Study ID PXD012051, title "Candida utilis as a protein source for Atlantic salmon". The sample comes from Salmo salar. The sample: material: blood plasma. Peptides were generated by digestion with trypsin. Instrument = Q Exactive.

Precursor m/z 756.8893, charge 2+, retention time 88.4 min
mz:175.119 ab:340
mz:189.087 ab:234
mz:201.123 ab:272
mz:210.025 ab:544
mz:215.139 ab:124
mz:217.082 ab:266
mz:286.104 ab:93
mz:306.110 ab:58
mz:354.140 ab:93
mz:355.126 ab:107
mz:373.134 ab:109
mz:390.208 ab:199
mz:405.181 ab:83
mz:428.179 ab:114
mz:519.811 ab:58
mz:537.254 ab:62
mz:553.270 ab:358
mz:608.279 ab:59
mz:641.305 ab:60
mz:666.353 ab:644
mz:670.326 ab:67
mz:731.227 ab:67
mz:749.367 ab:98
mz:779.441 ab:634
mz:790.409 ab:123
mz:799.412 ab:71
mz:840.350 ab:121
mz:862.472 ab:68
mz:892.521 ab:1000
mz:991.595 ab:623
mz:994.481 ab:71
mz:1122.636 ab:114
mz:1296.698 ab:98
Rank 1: SESSMVIIIYSQR [very high]
Molecular formula: C65H109N17O22S
Theoretical neutral mass: 1511.7654 Da
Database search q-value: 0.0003
From protein: Complement component C6 (CO6, C0H9G0)
Protein positions: 406-418
Taxon: Salmo salar
Order taken from the database: S1-E2, S11-Q12
Explained peaks: 175.119 -> y1; 189.087 -> a2; 217.082 -> b2; 286.104 -> b3-H2O; 306.110 -> int(SSM); 373.134 -> b4-H2O; 390.208 -> y3; 405.181 -> int(SSMV); 553.270 -> y4; 666.353 -> y5; 779.441 -> y6; 892.521 -> y7; 991.595 -> y8; 1122.636 -> y9; 1296.698 -> y11